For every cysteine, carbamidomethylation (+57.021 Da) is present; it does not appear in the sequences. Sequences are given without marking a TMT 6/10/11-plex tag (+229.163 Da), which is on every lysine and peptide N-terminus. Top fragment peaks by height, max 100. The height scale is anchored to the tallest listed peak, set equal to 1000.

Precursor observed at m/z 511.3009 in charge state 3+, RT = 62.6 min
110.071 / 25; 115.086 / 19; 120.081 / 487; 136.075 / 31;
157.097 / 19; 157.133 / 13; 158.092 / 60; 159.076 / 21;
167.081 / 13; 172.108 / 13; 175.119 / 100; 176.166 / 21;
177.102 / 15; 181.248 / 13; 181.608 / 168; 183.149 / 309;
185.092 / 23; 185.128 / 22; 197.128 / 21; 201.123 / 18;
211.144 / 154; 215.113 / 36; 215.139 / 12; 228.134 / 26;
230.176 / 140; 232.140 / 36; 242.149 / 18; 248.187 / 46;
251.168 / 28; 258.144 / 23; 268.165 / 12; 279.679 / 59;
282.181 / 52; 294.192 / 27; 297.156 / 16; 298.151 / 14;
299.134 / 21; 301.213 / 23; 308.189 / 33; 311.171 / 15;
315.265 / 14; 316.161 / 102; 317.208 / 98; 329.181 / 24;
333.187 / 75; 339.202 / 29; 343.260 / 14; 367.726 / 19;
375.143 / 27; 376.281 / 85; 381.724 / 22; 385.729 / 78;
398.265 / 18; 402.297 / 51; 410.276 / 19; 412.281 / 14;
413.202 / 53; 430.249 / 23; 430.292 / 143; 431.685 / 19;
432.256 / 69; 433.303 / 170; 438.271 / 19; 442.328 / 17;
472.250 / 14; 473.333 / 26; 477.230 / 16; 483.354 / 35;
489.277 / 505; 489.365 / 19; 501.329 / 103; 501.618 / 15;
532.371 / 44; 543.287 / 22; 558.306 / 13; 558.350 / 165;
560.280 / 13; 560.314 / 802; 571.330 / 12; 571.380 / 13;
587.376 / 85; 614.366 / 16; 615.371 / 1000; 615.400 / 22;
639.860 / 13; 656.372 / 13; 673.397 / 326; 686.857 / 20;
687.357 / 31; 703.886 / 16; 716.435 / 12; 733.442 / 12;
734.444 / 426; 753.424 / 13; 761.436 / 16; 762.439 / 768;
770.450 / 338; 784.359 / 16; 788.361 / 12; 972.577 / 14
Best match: SIAGGFPLAGVTGR, secure
Modified residues: only the fixed ones; Chemical formula: C66[13C]4H115N18[15N]O19; Theoretical neutral mass: 1530.8721 Da; Mass error: +5.7 ppm; Intensity explained: 67%; Bonds covered: 9 of 13; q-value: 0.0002; From protein: 4-aminobutyrate aminotransferase GabT (gabT, P22256); Residues: 269-282; Protein's organism: Escherichia coli; Precursor neutral mass: 1530.881 Da
Fragment annotation: y(1) 175.12 | y(2) 232.14 | y(3) 333.19 | y(4) 432.26 | y(5) 489.28 | y(6) 560.31 | y(7) 673.40 | y(8) 770.45 | y(8) 2+ 385.73 | b(5) 615.37 | b(6) 762.44 | b(8) 972.58 | y(1)-NH3 158.09 | y(2)-NH3 215.11 | y(3)-NH3 316.16 | y(5)-NH3 472.25 | y(6)-NH3 543.29 | y(7)-NH3 656.37 | y(8)-NH3 753.42 | int. GV 157.10 | int. IA-CO 157.13 | int. TG 159.08 | int. PL-CO 183.15 | int. IA 185.13 | int. VT 201.12 | int. PL 211.14 | int. AGV 228.13 | int. IAG 242.15 | int. GVT 258.14 | int. PLA 282.18 | int. AGVT 329.18 | int. PLAG 339.20 | int. PLAGV 438.27 | imm. F 120.08

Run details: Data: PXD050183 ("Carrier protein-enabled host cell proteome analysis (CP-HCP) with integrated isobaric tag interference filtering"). The sample derives from Escherichia coli. DH5-alpha E. coli grown in LB, lysed, trypsin-digested, TMT-labelled and multiplexed with varying carrier proteome and BSA; analysed on Orbitrap Fusion by data-dependent MS2 or SPS-MS3 with real-time search. Sample details: strain: DH5-alpha; material: cell lysate digest; medium: LB broth. Protease: trypsin. Acquisition details: instrument Orbitrap Fusion, fragmentation HCD.